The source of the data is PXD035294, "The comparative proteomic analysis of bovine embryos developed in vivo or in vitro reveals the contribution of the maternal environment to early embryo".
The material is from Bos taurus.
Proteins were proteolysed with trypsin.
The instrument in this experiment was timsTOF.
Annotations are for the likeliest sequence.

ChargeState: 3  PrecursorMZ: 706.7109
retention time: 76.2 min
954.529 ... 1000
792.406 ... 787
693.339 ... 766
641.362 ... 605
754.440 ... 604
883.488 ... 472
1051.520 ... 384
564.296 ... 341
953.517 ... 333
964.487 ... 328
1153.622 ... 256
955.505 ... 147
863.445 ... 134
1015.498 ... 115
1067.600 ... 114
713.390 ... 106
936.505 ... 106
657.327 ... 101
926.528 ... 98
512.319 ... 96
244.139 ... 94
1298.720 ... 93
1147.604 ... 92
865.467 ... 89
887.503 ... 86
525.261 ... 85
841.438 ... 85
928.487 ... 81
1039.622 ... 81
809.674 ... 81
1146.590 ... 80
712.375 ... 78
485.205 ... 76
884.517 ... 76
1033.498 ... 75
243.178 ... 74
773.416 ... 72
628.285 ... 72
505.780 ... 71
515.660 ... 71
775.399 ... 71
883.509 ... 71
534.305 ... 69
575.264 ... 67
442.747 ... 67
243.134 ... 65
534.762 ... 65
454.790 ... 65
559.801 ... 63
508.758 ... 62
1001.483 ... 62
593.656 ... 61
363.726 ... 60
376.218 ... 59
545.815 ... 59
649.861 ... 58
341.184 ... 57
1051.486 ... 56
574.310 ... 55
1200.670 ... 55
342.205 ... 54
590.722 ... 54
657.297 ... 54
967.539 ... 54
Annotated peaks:
* 954.53 = b8
* 792.41 = y8
* 693.34 = y7
* 641.36 = b5
* 754.44 = b6
* 883.49 = b7
* 1051.52 = y11
* 564.30 = y6
* 964.49 = y10
* 863.45 = y9
* 1067.60 = b9
* 713.39 = b13(2+)
* 936.51 = b8-18
* 926.53 = a8
* 512.32 = b4
* 865.47 = b7-18
* 1146.59 = y12-18
* 1033.50 = y11-18
* 534.31 = b9(2+)
* 243.13 = EL internal
* 376.22 = y4
Peptide: RELLELEALSTAVESTGTAK
Confidence in the match: high, 99%
Formula: C90H156N24O34
Precursor error: -5.1 ppm
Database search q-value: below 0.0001
Precursor neutral mass: 2117.111 Da
Order not fixed by the main ion series: R1-L4, S15-T16, G17-K20